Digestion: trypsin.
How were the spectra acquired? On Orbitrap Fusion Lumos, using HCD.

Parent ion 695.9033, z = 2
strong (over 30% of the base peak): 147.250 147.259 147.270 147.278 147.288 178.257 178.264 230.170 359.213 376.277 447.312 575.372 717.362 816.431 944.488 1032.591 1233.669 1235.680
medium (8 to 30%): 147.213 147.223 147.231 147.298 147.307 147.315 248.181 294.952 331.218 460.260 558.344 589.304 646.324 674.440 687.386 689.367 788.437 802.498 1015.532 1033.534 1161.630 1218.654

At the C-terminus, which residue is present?
K = lysine.

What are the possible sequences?
[+229.1629]-ETEGAVQAK[+229.1629]
Assignment confidence: confident
Close rivals: n/a

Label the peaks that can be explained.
{"230.17": "tag ion", "331.22": "a1", "359.21": "b1", "376.28": "y1", "447.31": "y2", "460.26": "b2", "558.34": "y3-NH3", "575.37": "y3", "589.30": "b3", "646.32": "b4", "674.44": "y4", "687.39": "precursor-NH3(2+)", "689.37": "a5", "717.36": "b5", "788.44": "a6", "802.50": "y6", "816.43": "b6", "944.49": "b7", "1015.53": "b8", "1032.59": "y8"}